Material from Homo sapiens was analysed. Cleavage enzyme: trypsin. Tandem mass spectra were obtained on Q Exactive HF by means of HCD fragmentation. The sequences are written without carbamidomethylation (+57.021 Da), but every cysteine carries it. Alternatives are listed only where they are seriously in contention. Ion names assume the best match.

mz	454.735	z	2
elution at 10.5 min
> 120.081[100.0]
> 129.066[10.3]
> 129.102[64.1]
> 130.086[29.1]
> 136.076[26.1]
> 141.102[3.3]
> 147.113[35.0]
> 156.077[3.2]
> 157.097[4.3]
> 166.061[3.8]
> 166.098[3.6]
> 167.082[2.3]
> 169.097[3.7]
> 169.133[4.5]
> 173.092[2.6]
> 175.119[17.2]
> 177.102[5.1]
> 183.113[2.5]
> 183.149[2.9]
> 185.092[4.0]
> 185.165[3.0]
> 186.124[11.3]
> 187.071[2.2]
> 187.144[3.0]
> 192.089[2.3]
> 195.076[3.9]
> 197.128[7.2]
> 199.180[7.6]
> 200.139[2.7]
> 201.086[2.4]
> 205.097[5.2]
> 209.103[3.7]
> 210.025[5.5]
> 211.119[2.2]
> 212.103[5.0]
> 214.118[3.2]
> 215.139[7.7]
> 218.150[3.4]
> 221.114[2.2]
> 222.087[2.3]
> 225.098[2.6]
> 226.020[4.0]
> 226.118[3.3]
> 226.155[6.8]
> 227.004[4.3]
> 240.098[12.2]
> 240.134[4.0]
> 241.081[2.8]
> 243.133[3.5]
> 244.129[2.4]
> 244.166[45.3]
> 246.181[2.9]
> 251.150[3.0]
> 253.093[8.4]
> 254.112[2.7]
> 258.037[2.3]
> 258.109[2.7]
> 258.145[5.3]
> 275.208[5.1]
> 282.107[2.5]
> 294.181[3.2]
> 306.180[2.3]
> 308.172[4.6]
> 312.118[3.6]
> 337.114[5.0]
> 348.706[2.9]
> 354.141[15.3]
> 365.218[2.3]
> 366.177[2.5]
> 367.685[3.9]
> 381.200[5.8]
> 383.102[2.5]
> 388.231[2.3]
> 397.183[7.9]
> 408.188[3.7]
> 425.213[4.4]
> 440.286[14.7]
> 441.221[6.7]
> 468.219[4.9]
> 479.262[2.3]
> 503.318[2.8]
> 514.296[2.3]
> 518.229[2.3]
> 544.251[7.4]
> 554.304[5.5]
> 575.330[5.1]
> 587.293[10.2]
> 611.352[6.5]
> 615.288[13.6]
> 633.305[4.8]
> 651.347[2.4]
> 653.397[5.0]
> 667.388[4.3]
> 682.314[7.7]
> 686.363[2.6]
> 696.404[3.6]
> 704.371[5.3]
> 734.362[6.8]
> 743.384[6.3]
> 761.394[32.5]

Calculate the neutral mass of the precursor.
907.455 Da, i.e. (m/z − 1.00728) × 2.

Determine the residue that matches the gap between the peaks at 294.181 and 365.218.
Delta = 71.037; match: alanine (A) (residue mass 71.037).

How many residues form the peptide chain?
Length: 7 residues.

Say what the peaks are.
[(147.113, "y1+ +K"), (294.181, "y2+ +F"), (365.218, "y3+ +A"), (241.081, "b2+ +[-17.0265]-QE"), (397.183, "b3+ +R"), (544.251, "b4+ +F"), (615.288, "b5+ +A"), (129.102, "y1-H2O+"), (130.086, "y1-NH3+"), (587.293, "a5+"), (120.081, "imm F")]

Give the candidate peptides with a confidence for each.
[-17.0265]-QERFAFK
Confidence: 95%
Not ruled out: none

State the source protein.
Protein phosphatase 1 regulatory subunit 3B (PPP1R3B, Q86XI6), residues 19 to 25.

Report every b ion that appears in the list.
b2, b3, b4 and b5.

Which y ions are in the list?
y1, y2 and y3.

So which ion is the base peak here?
The ion imm F gives the peak at m/z 120.081; it corresponds to the immonium ion of phenylalanine.